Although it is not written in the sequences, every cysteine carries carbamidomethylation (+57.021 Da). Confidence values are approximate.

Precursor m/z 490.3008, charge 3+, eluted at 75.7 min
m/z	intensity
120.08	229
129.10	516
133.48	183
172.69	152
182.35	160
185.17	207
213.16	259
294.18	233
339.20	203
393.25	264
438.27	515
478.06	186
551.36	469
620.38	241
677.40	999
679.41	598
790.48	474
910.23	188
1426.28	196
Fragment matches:
ion	m/z
y2	294.18
y3	393.25
y5	620.38
y6	677.40
y7	790.48
b2	213.16
b4	339.20
b5	438.27
b6	551.36
b7	679.41
y1-H2O	129.10
a2	185.17
F immonium	120.08
Match: VIS(-18.01)GVLQLGNIVFK
Assignment confidence: 85%
Chemical formula: C70H117N17O17
Calculated mass: 1467.8813 Da
Mass error: -0.5 ppm
Intensity explained: 83%
Bonds covered: 9 of 13
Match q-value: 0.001
Neutral mass: 1467.881 Da
Order not shown by the fragments: V1-I2, S3-G4, N10-I11, F13-K14

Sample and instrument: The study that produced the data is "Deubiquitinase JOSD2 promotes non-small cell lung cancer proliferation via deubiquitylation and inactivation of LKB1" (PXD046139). Biological source: Homo sapiens. The study asks how the deubiquitinase JOSD2 promotes non-small cell lung cancer growth, and it identifies LKB1 as a substrate whose kinase activity JOSD2 suppresses. Sample conditions: material: cell lysate affinity pull-down. Proteolytic enzyme: trypsin. The instrument was Q Exactive Plus, and the fragmentation method was HCD.